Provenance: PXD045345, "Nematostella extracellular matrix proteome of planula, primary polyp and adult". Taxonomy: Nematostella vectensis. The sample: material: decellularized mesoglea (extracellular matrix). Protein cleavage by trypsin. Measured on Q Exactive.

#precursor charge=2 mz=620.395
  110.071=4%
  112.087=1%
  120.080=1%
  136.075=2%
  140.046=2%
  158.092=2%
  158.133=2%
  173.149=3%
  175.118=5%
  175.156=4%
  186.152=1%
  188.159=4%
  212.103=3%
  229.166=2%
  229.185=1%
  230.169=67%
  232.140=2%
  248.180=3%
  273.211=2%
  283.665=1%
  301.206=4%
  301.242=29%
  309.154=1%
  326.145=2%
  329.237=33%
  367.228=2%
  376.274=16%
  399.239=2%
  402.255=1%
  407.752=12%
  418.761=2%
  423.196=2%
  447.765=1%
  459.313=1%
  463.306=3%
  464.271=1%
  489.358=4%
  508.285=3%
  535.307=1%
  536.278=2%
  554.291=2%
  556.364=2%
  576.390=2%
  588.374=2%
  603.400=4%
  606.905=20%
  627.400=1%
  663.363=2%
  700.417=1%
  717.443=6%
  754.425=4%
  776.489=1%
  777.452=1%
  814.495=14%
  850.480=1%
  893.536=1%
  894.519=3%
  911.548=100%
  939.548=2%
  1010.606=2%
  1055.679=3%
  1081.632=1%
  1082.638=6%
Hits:
1. [TMT6plex]-VPPNNLK[TMT6plex]	0.99
PTMs: a TMT 6/10/11-plex tag on the N-terminus and a TMT 6/10/11-plex tag on K7; Chemical formula: C51[13C]8H100N12[15N]2O14; Monoisotopic mass: 1238.7753 Da; Intensity explained: 72%; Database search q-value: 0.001; From protein: Uncharacterized protein (NEMVEDRAFT_v1g198667, A7RL30); Position in protein: 1411-1417; Observed mass: 1238.775 Da; Residues the ladder does not order: none
Marked peaks:
212.103	internal-PN
230.169	cleaved tag
301.242	a1
309.154	internal-PPN
326.145	internal-PNN
329.237	b1
376.274	y1
399.239	y5-NH3++
407.752	y5++
423.196	internal-PPNN
447.765	y6-NH3++
489.358	y2
536.278	internal-PPNNL
603.400	y3
700.417	y4-NH3
717.443	y4
814.495	y5
894.519	y6-NH3
911.548	y6